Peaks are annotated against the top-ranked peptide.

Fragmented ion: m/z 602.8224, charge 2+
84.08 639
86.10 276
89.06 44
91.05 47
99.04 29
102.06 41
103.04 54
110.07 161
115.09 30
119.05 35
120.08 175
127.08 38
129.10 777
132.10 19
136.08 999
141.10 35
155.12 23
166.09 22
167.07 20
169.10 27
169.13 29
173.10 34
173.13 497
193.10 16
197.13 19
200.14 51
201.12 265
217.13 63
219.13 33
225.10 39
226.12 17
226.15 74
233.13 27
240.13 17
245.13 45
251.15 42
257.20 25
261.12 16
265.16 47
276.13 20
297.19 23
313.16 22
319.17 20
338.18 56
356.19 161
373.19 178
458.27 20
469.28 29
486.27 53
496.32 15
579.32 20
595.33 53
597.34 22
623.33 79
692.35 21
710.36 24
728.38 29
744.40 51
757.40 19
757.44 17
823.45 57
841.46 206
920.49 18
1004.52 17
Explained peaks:
132.10,y1 +I
219.13,y2 +S
356.19,y3 +H
469.28,y4 +I
597.34,y5 +Q
744.40,y6 +F
841.46,y7 +P
1004.52,y8 +Y
201.12,b2 +SL
338.18,y3-H2O
579.32,y5-H2O
823.45,y7-H2O
173.13,a2
217.13,int. PF-CO
225.10,int. HS
233.13,int. YP-CO
245.13,int. PF
251.15,int. IH
261.12,int. YP
276.13,int. FQ
373.19,int. PFQ
486.27,int. PFQI
623.33,int. PFQIH
710.36,int. PFQIHS
86.10,immonium L/I
110.07,immonium H
120.08,immonium F
136.08,immonium Y
Ranking:
- SLYPFQIHSI [99%]
Calculated monoisotopic mass: 1203.6288 Da
Precursor error: +1.2 ppm
Cleavages seen: 8 of 9
Protein match: Phosphatidate cytidylyltransferase 1 (CDS1, Q92903)
Location: 348-357
Neutral mass: 1203.630 Da
Order taken from the database: S1-L2

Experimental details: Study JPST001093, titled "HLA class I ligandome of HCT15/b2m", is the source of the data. Taxonomy: Homo sapiens. No protease step here; the peptides were measured undigested. Run on Q Exactive.